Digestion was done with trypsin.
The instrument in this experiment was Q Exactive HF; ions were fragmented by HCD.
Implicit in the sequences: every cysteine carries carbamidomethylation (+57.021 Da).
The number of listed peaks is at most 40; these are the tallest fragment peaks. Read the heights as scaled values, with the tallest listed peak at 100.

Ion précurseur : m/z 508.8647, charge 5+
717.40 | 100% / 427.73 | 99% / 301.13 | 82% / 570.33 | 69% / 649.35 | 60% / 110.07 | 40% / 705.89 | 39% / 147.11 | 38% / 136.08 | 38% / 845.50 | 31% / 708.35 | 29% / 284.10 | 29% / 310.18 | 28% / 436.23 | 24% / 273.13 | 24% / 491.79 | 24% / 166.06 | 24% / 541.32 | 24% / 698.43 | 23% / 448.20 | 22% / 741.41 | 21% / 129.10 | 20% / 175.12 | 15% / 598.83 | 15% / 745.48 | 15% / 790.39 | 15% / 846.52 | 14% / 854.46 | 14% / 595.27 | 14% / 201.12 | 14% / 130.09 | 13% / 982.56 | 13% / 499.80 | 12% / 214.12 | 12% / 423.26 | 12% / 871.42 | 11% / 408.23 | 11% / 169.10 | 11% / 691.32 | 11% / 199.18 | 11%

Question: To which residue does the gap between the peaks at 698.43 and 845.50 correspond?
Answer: Subtraction gives 147.07, which matches the residue mass of phenylalanine (F) (147.07).

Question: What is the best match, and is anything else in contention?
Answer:
1. VNESTHYDLALTDVHFKPGQIR	confident, 99%

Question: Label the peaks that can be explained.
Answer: 110.07 (imm(H)) | 136.08 (imm(Y)) | 175.12 (y1) | 214.12 (b2) | 423.26 (y7++) | 491.79 (y8++) | 541.32 (y9++) | 570.33 (y5) | 598.83 (y10++) | 649.35 (y11++) | 698.43 (y6) | 705.89 (y12++) | 741.41 (y13++) | 845.50 (y7) | 982.56 (y8)

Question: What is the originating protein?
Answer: Tripeptidyl-peptidase 2 (TPP2, A5PK39), residues 639 to 660.

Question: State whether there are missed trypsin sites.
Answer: There are none.

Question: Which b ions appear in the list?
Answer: b2.